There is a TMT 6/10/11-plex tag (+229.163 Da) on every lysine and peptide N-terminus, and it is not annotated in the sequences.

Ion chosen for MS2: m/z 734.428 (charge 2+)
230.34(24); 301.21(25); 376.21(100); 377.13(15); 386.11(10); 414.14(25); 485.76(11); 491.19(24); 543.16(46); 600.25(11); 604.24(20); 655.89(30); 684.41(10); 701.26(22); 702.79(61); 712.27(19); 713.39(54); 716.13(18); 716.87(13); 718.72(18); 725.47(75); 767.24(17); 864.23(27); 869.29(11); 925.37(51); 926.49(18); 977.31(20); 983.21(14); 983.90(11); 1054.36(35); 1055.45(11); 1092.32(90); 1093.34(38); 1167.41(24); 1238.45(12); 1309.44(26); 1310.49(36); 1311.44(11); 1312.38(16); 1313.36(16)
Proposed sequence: AIEGTYIDK (confidence 99%)
Formula: C61[13C]8H112N12[15N]2O20 | Monoisotopic mass: 1466.8386 Da | Matched intensity: 63% | Bonds covered: 8 of 8 | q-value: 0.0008 | Source protein: Small ribosomal subunit protein uS17 (RPS11, P62280) | Location: 50-58 | Protein's organism: Homo sapiens | Measured neutral mass: 1466.841 Da | Specificity: one end was not made by the enzyme
Annotated peaks:
230.34(24) ?; 301.21(25) b1; 376.21(100) y1; 377.13(15) y1 isotope; 386.11(10) a2; 414.14(25) b2; 485.76(11) ?; 491.19(24) y2; 543.16(46) b3; 600.25(11) b4; 604.24(20) y3; 655.89(30) ?; 684.41(10) ?; 701.26(22) b5; 702.79(61) ?; 712.27(19) ?; 713.39(54) ?; 716.13(18) ?; 716.87(13) ?; 718.72(18) ?; 725.47(75) precursor-H2O++; 767.24(17) y4; 864.23(27) b6; 869.29(11) ?; 925.37(51) y6; 926.49(18) y6 isotope; 977.31(20) b7; 983.21(14) ?; 983.90(11) ?; 1054.36(35) y7; 1055.45(11) y7 isotope; 1092.32(90) b8; 1093.34(38) b8 isotope; 1167.41(24) y8; 1238.45(12) ?; 1309.44(26) ?; 1310.49(36) ?; 1311.44(11) ?; 1312.38(16) ?; 1313.36(16) ?

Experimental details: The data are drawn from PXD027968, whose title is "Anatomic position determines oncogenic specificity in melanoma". Taxon: Homo sapiens. Sample conditions: strain: WM3918; material: melanoma cells; genotype: CRKL overexpression; extract: anti-V5 immunoprecipitation; multiplexed groups: V5-tagged CRKL bait (6 replicates) and untagged CRKL control (5 replicates). The proteins were cleaved with trypsin. Acquired on Orbitrap Fusion Lumos with CID. Low-resolution MS/MS; allow 0.5 m/z on fragment masses.